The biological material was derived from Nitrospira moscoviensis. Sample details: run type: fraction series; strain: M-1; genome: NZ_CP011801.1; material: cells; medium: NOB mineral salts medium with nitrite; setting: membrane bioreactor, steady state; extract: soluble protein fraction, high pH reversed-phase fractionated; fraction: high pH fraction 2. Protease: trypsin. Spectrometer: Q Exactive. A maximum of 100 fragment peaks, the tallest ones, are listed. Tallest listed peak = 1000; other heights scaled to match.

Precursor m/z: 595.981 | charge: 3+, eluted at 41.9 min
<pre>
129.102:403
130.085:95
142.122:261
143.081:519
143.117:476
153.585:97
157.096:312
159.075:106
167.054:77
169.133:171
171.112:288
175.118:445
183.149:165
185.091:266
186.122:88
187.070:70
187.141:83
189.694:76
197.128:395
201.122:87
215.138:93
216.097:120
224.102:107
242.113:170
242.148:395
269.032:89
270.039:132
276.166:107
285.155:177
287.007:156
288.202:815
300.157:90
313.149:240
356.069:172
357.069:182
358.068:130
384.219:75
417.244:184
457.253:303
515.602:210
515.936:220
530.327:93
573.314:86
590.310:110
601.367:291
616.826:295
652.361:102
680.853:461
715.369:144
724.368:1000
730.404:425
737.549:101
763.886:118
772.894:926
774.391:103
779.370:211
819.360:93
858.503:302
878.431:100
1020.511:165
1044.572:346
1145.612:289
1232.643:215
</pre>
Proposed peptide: AAVPSGASTGEKEAIELR (very strong, 99%)
Mods: none; Bond coverage: 14 of 17; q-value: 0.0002; Protein match: Enolase (eno, A0A0K2GFS9); Position in protein: 35-52; Neutral mass: 1784.921 Da; Order not shown by the fragments: G6-A7, G10-E11
Peak identities:
* 724.37 = y14^2
* 772.89 = y15^2
* 288.20 = y2
* 143.08 = b2
* 143.12 = internal-AV-28
* 680.85 = y13^2
* 175.12 = y1
* 730.40 = y6
* 197.13 = internal-VP
* 242.15 = b3
* 1044.57 = y9
* 157.10 = internal-PS-28
* 858.50 = y7
* 616.83 = y11^2
* 601.37 = y5
* 1145.61 = y10
* 171.11 = internal-AV
* 185.09 = internal-PS
* 313.15 = internal-PSGA
* 515.94 = y15^3+i
* 1232.64 = y11
* 515.60 = y15^3
* 417.24 = y3
* 169.13 = internal-VP-28
* 242.11 = internal-PSG
* 715.37 = y14-18^2
* 216.10 = internal-SGA
* 763.89 = y15-18^2
* 590.31 = prec-17^3
* 224.10 = internal-PSG-18
* 159.08 = internal-AS
* 530.33 = y4
* 573.31 = y10^2
* 187.07 = internal-GE